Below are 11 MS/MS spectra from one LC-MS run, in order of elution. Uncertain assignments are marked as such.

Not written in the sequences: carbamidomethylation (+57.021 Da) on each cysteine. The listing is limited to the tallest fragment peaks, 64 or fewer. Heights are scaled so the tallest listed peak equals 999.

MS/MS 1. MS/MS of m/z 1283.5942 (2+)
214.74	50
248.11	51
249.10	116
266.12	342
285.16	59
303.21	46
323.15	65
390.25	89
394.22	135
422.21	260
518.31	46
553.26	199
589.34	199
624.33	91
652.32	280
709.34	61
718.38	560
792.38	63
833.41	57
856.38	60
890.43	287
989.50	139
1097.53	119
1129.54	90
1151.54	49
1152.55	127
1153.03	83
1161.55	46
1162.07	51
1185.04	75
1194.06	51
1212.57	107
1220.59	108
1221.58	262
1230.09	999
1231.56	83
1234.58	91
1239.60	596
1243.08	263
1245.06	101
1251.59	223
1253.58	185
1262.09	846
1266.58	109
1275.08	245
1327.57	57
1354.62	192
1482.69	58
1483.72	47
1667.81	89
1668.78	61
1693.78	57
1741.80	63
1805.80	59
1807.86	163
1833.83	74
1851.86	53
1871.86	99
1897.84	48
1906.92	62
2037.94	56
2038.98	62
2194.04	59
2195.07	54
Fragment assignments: 303.21: y2 | 390.25: y3 | 518.31: y4 | 589.34: y5 | 718.38: y6 | 833.41: y7 | 890.43: y8 | 989.50: y9 | 1239.60: y11 | 1354.62: y12 | 266.12: b2 | 323.15: b3 | 422.21: b4 | 553.26: b5 | 652.32: b6 | 709.34: b7 | 856.38: b8 | 1212.57: b11 | 1221.58: y11-H2O | 1693.78: y15-NH3 | 1897.84: y17-NH3 | 248.11: b2-H2O | 249.10: b2-NH3 | 792.38: b8-CH4SO | 394.22: a4 | 624.33: a6 | 1251.59: parent-CH4SO++ | 1275.08: parent-NH3++ | 285.16: internal-QGV
Match: HQGVMVGM[+15.9949]GQK[+43.0058]DSYVGDEAQSKR
Certainty: probable, 90%
Formula: C104H168N34O38S2
Calculated monoisotopic mass: 2565.1700 Da

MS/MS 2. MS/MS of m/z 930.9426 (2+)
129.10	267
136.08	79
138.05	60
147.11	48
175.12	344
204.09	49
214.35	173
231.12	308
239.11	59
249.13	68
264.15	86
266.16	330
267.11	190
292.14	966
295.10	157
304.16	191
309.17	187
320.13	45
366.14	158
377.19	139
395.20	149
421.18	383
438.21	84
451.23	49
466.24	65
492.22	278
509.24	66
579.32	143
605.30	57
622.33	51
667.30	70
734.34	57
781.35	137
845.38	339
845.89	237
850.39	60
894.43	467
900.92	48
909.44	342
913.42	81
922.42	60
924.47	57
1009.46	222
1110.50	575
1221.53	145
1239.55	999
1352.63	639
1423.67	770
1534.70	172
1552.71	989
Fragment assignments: 175.12: y1 | 304.16: y2 | 667.30: y5 | 781.35: y6 | 894.43: y7 | 1009.46: y8 | 1110.50: y9 | 1239.55: y10 | 1352.63: y11 | 1423.67: y12 | 1552.71: y13 | 845.38: y14++ | 309.17: b2 | 438.21: b3 | 509.24: b4 | 622.33: b5 | 1221.53: y10-H2O | 1534.70: y13-H2O | 292.14: b2-NH3 | 421.18: b3-NH3 | 492.22: b4-NH3 | 605.30: b5-NH3 | 734.34: b6-NH3 | 922.42: parent-NH3++ | 239.11: internal-HE-CO | 267.11: internal-HE | 451.23: internal-HEAI | 136.08: immonium Y
Match: K[+43.0058]HEAIETDINAYEER
Certainty: likely, 65%
Could also be: [+43.0058]-KHEAIETDINAYEER (unlikely, 25%)
Same sequence; the site is what is uncertain.

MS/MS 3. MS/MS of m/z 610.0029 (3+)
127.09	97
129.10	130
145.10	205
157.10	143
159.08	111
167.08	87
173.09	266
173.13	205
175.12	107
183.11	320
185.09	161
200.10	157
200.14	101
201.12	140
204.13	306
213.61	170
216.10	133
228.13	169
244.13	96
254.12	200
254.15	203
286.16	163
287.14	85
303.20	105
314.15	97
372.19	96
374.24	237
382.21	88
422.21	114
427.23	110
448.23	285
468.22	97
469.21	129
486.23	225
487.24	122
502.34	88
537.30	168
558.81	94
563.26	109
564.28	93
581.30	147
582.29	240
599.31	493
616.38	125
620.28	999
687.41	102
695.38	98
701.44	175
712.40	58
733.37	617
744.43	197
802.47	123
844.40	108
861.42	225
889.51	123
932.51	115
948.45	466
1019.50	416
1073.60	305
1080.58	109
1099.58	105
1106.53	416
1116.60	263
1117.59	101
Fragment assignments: 204.13: y2 | 303.20: y3 | 374.24: y4 | 616.38: y6 | 687.41: y7 | 744.43: y8 | 932.51: y10 | 1116.60: y12 | 558.81: y12++ | 173.09: b2 | 244.13: b3 | 372.19: b4 | 486.23: b5 | 599.31: b6 | 712.40: b7 | 129.10: y1-H2O | 1099.58: y12-NH3 | 468.22: b5-H2O | 469.21: b5-NH3 | 581.30: b6-H2O | 582.29: b6-NH3 | 695.38: b7-NH3 | 145.10: a2 | 200.10: internal-GAA | 228.13: internal-AVG | 314.15: internal-AQN | 427.23: internal-AQNI
Match: TAAQNIIPSSTGAAK[+43.0058]AVGK
Certainty: probable, 90%
Formula: C77H134N24O27
Calculated monoisotopic mass: 1826.9850 Da

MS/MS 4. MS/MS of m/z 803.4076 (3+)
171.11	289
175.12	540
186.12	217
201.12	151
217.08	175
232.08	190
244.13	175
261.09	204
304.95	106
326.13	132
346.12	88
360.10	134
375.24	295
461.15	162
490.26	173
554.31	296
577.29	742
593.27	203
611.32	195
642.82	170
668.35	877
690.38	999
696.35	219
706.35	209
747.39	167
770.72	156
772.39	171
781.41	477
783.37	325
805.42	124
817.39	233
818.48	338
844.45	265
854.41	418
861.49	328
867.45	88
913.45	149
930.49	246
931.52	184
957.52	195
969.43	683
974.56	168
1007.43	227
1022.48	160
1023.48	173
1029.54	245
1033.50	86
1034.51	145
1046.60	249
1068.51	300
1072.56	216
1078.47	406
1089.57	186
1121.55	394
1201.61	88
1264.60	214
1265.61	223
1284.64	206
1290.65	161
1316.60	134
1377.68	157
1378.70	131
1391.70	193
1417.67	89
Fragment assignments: 593.27: y5 | 706.35: y6 | 805.42: y7 | 1033.50: y9 | 232.08: b2 | 346.12: b4 | 1121.55: b22-H2O++ | 1034.51: y9 isotope
Match: ACGGSIQTSVGNLKNNVLGTCQK at M+2
Certainty: possible, 60%
Could also be: ACGGSIQTSVGN[+0.9840]LKNNVLGTCQK at M+1 (unlikely, 20%)
Deamidation and a 13C precursor both add about 1 Da.

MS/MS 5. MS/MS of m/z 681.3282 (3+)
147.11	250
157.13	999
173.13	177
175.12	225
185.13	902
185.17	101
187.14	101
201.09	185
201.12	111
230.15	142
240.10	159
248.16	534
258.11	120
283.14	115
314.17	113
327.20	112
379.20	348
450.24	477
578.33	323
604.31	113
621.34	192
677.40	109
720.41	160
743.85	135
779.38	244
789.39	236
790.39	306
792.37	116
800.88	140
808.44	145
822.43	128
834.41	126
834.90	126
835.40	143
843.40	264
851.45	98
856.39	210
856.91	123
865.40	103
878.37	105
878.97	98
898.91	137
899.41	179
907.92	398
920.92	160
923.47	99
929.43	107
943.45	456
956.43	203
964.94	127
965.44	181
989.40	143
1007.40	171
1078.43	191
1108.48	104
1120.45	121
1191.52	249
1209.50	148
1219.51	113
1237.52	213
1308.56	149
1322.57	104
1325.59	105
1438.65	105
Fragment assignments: 147.11: y1 | 248.16: y2 | 379.20: y3 | 450.24: y4 | 621.34: y5 | 720.41: y6 | 851.45: y7 | 800.88: y13++ | 929.43: y15++ | 964.94: y16++ | 185.13: b2 | 314.17: b3 | 1191.52: b10 | 1322.57: b11 | 230.15: y2-H2O | 604.31: y5-NH3 | 834.41: y7-NH3 | 792.37: y13-NH3++ | 856.39: y14-NH3++ | 920.92: y15-NH3++ | 956.43: y16-NH3++ | 157.13: a2 | 201.09: internal-AE | 240.10: internal-EQ-H2O | 258.11: internal-EQ | 965.44: y16++ isotope
Match: LAEQAERYDDMVK[+43.0058]AMTK
Certainty: probable, 85%
Formula: C85H140N24O30S2
Calculated monoisotopic mass: 2040.9609 Da

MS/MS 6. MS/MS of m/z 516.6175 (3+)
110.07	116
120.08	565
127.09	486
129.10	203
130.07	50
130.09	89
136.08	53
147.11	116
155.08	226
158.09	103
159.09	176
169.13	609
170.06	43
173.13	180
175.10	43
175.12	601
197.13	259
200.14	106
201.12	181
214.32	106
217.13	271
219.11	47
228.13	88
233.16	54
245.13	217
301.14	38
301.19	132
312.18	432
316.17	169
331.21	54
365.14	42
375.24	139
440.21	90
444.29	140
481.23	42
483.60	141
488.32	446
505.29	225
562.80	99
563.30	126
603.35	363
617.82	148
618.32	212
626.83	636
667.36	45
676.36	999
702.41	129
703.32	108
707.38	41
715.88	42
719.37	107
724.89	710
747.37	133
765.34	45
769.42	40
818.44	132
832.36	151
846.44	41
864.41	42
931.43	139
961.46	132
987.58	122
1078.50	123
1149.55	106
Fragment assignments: 175.12: y1 | 375.24: y3 | 488.32: y4 | 603.35: y5 | 702.41: y6 | 987.58: y9 | 562.80: y10++ | 626.83: y11++ | 676.36: y12++ | 724.89: y13++ | 483.60: y13+++ | 197.13: b2 | 747.37: b7 | 158.09: y1-NH3 | 617.82: y11-H2O++ | 618.32: y11-NH3++ | 667.36: y12-H2O++ | 715.88: y13-H2O++ | 169.13: a2 | 719.37: a7 | 173.13: internal-TV-CO | 200.14: internal-VQ-CO | 201.12: internal-TV | 228.13: internal-VQ | 365.14: internal-VQD[+21.9819] | 563.30: y10++ isotope
Match: VPVQDVSVVDLTVR plus a sodium ion in place of a proton (+21.982 Da), site not determined
Certainty: probable, 90%

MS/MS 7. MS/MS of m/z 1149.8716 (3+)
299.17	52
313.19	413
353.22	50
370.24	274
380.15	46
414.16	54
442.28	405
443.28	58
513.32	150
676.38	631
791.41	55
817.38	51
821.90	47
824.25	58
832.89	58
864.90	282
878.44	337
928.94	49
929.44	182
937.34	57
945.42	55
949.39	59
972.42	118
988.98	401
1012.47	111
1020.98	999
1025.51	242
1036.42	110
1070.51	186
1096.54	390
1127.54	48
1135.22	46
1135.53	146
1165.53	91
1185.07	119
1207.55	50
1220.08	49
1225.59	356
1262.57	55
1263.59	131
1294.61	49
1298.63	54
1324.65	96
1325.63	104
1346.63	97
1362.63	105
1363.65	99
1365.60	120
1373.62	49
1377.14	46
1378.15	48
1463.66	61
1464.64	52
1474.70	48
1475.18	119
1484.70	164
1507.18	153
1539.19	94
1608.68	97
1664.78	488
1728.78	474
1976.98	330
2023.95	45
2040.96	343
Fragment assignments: 442.28: y4 | 513.32: y5 | 676.38: y6 | 791.41: y7 | 878.44: y8 | 1025.51: y9 | 1096.54: y10 | 1225.59: y11 | 1324.65: y12 | 1484.70: y13 | 1728.78: y15 | 864.90: y15++ | 928.94: y16++ | 817.38: b8 | 1346.63: b13 | 1664.78: y15-CH4SO | 832.89: y15-CH4SO++ | 1377.14: b25-H2O++ | 929.44: y16++ isotope
Match: VVKSGDACMADLVPFKPM[+15.9949]CVEAFSDYAPLGR at M+1
Certainty: probable, 85%
Formula: C151H236N38O46S4
Calculated monoisotopic mass: 3445.6179 Da

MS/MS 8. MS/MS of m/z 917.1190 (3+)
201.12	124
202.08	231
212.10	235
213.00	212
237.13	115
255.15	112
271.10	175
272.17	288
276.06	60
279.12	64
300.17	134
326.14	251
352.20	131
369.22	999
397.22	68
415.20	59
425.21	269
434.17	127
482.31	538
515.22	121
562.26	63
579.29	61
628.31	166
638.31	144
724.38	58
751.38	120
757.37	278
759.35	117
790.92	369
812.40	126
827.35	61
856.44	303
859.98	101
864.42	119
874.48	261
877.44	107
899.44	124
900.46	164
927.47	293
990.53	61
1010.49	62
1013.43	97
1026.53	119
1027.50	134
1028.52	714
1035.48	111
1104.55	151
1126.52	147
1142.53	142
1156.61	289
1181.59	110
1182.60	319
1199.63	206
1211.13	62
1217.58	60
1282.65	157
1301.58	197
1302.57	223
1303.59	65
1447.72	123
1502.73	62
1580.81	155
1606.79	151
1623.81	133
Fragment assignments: 272.17: y2 | 369.22: y3 | 482.31: y4 | 757.37: y6 | 856.44: y7 | 927.47: y8 | 1028.52: y9 | 1199.63: y10 | 1623.81: y14 | 812.40: y14++ | 1026.53: y17++ | 202.08: b2 | 827.35: b7 | 1013.43: b8 | 1126.52: b9 | 255.15: y2-NH3 | 352.20: y3-NH3 | 1010.49: y9-H2O | 1181.59: y10-H2O | 1182.60: y10-NH3 | 1606.79: y14-NH3 | 271.10: b3-H2O | 434.17: b4-H2O | 212.10: internal-PN | 276.06: internal-CD | 300.17: internal-WI | 397.22: internal-WIP | 415.20: internal-VEW | 425.21: internal-PNNV | 562.26: internal-FVEW
Match: NSSYFVEWIPNNVK[+43.0058]TAVCDIPPR
Certainty: probable, 90%
Formula: C123H185N33O37S
Calculated monoisotopic mass: 2748.3330 Da

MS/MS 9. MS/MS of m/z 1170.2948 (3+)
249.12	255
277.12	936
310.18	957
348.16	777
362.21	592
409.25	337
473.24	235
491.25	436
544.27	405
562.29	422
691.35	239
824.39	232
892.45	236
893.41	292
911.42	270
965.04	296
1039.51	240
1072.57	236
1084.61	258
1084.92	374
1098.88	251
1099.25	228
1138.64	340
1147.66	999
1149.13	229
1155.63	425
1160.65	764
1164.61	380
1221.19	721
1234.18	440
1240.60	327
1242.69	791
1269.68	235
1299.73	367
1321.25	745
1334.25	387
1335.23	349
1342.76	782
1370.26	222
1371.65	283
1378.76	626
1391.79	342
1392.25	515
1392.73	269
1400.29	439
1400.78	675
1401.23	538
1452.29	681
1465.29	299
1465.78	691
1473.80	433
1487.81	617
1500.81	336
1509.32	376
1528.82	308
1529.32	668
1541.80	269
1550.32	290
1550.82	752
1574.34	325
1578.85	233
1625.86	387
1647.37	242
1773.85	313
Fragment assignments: no ion series assigned
Match: unassigned

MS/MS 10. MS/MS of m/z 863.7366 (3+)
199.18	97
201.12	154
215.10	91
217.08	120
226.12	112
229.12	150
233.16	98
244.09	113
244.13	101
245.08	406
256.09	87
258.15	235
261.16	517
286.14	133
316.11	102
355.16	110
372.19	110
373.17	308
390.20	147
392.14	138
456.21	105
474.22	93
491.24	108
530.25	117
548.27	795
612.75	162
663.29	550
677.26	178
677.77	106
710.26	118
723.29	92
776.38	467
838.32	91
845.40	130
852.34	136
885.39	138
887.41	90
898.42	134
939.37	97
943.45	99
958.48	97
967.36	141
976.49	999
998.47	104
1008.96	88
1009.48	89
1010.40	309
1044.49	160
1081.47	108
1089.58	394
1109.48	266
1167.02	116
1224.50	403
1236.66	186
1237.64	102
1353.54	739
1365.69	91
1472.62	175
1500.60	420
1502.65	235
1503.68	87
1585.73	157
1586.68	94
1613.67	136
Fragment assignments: 261.16: y2 | 390.20: y3 | 491.24: y4 | 548.27: y5 | 663.29: y6 | 776.38: y7 | 976.49: y9 | 1089.58: y10 | 1236.66: y11 | 1365.69: y12 | 1008.96: y18++ | 1044.49: y19++ | 258.15: b3 | 373.17: b4 | 710.26: b7 | 838.32: b8 | 939.37: b9 | 1010.40: b10 | 1109.48: b11 | 1224.50: b12 | 1353.54: b13 | 1500.60: b14 | 1613.67: b15 | 244.13: y2-NH3 | 372.19: y3-H2O | 474.22: y4-NH3 | 530.25: y5-H2O | 845.40: y8-H2O | 958.48: y9-H2O | 355.16: b4-H2O | 1081.47: a11 | 1472.62: a14 | 201.12: internal-LS | 215.10: internal-VD | 217.08: internal-DE-CO | 229.12: internal-LD | 244.09: internal-EN | 245.08: internal-DE | 286.14: internal-GLD | 316.11: internal-DEA | 392.14: internal-DEF
Match: SGLDEADQTAVDEFLLSLDGTENK and a sodium ion in place of a proton (+21.982 Da), position not fixed by the fragments
Certainty: probable, 90%

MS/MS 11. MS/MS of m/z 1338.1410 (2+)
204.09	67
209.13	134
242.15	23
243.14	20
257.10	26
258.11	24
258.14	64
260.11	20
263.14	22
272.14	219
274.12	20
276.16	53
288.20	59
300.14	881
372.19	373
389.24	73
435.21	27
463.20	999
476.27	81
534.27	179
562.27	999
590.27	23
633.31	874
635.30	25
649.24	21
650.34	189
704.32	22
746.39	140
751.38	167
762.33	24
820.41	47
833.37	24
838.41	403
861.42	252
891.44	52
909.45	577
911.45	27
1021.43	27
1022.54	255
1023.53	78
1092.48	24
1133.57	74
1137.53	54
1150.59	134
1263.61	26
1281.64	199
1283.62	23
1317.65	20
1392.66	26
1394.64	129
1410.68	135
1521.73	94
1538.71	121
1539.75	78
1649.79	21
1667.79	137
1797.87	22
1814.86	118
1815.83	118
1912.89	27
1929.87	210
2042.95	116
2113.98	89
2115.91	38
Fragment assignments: 276.16: y2 | 389.24: y3 | 476.27: y4 | 650.34: y6 | 751.38: y7 | 838.41: y8 | 909.45: y9 | 1022.54: y10 | 1150.59: y11 | 1281.64: y12 | 1410.68: y13 | 1667.79: y15 | 1814.86: y16 | 1929.87: y17 | 2042.95: y18 | 2113.98: y19 | 300.14: b2 | 463.20: b3 | 562.27: b4 | 633.31: b5 | 746.39: b6 | 861.42: b7 | 1137.53: b9 | 1394.64: b11 | 258.14: y2-H2O | 820.41: y8-H2O | 891.44: y9-H2O | 1133.57: y11-NH3 | 1263.61: y12-H2O | 1392.66: y13-H2O | 1521.73: y14-NH3 | 1649.79: y15-H2O | 272.14: a2 | 435.21: a3 | 534.27: a4 | 242.15: internal-QI | 243.14: internal-LE | 258.11: internal-EQ | 260.11: internal-MQ | 263.14: internal-YV
Match: [+26.0157]-LCYVALDFEQEMQIASTSSSLEK
Certainty: probable, 90%
Calculated monoisotopic mass: 2674.2506 Da

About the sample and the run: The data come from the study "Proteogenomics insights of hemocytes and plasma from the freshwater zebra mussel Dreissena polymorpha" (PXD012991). The biological material was derived from Dreissena polymorpha. Proteins were digested with trypsin. Instrument | Q Exactive.